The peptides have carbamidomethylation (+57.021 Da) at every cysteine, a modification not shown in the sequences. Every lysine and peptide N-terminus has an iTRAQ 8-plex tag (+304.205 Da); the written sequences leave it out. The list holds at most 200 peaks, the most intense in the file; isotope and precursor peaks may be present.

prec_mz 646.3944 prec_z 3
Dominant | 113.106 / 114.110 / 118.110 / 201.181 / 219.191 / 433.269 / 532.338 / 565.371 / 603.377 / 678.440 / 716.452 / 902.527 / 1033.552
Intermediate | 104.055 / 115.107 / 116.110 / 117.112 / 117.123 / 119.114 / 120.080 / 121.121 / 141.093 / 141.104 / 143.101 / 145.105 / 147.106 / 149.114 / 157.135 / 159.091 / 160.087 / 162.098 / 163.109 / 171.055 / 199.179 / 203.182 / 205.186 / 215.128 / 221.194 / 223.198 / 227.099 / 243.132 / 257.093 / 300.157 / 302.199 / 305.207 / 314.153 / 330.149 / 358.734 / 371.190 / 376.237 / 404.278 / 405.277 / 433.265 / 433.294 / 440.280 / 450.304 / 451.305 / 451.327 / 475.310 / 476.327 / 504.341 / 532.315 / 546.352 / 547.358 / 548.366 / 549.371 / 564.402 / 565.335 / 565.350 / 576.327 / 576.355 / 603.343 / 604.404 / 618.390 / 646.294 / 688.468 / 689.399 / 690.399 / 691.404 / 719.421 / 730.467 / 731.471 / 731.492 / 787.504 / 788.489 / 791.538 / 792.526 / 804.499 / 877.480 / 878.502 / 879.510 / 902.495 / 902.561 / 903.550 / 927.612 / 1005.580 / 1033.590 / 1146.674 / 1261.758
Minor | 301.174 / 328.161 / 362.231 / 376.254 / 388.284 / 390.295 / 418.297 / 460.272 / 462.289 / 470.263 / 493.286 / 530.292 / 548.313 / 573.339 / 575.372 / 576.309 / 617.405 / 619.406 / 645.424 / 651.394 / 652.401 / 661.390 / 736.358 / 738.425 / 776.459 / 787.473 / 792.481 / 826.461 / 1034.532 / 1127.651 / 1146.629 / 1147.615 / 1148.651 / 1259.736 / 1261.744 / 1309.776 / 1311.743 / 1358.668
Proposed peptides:
* QVALADMILINK [99%]
Mods: only the fixed ones
Formula: C73[13C]14H153N21[15N]2O23S
Calculated monoisotopic mass: 1936.1641 Da
Backbone bonds with an ion: 11 of 11
Order not fixed by the main ion series: none
Peak identities: 902.53 (b6) | 603.38 (b3) | 1033.55 (b7) | 433.27 (b1) | 118.11 (reporter ion) | 565.37 (y2) | 532.34 (b2) | 716.45 (b4) | 114.11 (reporter ion) | 678.44 (y3) | 113.11 (reporter ion) | 451.33 (y1) | 117.11 (reporter ion) | 121.12 (reporter ion) | 116.11 (reporter ion) | 115.11 (reporter ion) | 119.11 (reporter ion) | 791.54 (y4) | 104.06 (Imm-M) | 405.28 (a1) | 688.47 (a4) | 787.50 (b5) | 371.19 (int(ALAD)) | 504.34 (a2) | 300.16 (int(LAD)) | 1146.63 (b8) | 575.37 (a3) | 1259.74 (b9)

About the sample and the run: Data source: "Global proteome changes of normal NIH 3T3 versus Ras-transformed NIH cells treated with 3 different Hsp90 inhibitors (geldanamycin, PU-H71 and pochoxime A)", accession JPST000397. Source species: Mus musculus. Conditions of this sample: material: cultured fibroblast cells; time: 24 h treatment; medium: DMEM with 10% fetal bovine serum; mixed in run: normal NIH-3T3 and Ras-transformed NIH-3T3 cells treated with vehicle (DMSO), geldanamycin, PU-H71 or pochoxime A. The sample was digested using trypsin. Spectrometer: TripleTOF 5600.